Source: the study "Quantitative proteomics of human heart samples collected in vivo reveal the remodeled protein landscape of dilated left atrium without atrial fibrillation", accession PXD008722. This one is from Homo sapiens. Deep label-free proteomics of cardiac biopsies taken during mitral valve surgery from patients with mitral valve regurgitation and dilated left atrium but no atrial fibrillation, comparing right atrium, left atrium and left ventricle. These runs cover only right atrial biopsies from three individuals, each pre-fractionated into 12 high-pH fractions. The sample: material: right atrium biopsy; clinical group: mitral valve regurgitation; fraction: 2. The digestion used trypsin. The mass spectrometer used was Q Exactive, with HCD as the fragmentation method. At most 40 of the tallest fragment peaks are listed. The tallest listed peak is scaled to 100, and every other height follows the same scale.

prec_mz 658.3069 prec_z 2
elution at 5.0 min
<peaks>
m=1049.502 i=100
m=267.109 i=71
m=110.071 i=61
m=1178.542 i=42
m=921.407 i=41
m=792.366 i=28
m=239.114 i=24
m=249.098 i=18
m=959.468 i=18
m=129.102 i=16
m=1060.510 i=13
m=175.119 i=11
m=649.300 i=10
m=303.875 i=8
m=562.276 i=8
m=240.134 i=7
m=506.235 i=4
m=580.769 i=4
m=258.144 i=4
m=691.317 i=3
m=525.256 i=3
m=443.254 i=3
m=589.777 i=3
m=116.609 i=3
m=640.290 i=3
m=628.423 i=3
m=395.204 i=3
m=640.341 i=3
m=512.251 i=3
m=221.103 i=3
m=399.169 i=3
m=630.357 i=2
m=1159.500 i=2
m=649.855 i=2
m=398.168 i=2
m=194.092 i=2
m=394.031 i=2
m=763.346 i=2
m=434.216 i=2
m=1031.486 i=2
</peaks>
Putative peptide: HEKETEQMQR [0.99]
Formula: C52H86N18O20S
Calculated monoisotopic mass: 1314.5986 Da
Mass error: +0.5 ppm
Protein's organism: Homo sapiens
Fragment assignments: y1 175.119; y3 434.216; y4 562.276; y5 691.317; y6 792.366; y7 921.407; y8 1049.502; y8++ 525.256; y9 1178.542; y9++ 589.777; b2 267.109; b3 395.204; y8-H2O 1031.486; y9-H2O++ 580.769; b2-H2O 249.098; b4-H2O 506.235; a2 239.114; precursor-H2O++ 649.300; int. EK-H2O 240.134; int. EK 258.144; imm(H) 110.071